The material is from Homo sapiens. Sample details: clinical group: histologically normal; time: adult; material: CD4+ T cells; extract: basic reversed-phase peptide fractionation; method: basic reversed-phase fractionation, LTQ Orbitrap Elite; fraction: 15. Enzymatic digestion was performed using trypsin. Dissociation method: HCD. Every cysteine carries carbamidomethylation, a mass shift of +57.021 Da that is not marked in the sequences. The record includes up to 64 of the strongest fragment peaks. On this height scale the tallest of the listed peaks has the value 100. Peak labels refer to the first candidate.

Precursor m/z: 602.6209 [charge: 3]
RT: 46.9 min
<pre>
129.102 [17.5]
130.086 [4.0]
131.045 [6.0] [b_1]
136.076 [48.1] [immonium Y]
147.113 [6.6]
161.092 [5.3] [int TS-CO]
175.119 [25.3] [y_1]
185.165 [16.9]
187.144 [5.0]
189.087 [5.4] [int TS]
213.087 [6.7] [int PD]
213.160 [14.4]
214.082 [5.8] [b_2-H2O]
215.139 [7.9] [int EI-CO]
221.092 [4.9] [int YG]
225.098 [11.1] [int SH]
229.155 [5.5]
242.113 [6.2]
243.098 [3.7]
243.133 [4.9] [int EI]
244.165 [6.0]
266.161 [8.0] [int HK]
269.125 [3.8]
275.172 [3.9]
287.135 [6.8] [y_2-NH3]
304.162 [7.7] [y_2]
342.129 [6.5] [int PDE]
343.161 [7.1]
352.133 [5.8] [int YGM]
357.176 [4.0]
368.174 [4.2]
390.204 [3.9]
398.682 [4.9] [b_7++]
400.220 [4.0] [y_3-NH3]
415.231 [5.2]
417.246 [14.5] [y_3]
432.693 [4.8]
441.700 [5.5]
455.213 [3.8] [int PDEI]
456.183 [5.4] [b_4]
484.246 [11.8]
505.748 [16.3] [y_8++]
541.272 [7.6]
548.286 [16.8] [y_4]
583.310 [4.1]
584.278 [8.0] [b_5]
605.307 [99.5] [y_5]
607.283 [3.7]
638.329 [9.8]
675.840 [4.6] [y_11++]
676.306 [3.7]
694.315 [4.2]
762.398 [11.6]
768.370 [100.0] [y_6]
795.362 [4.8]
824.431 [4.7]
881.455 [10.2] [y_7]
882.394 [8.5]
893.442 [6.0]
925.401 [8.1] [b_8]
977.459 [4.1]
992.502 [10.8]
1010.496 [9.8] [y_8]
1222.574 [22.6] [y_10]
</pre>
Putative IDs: {"[Carbamyl]-STSHKPDEIYGMIER": "almost certain, 99%"}
Formula: C76H120N22O27S
Precursor mass error: -0.3 ppm
Matched intensity: 69%
Source protein: N(6)-adenosine-methyltransferase catalytic subunit METTL3 (METTL3, Q86U44)
Taxon: Homo sapiens
Order taken from the database: T2-H4, P6-D7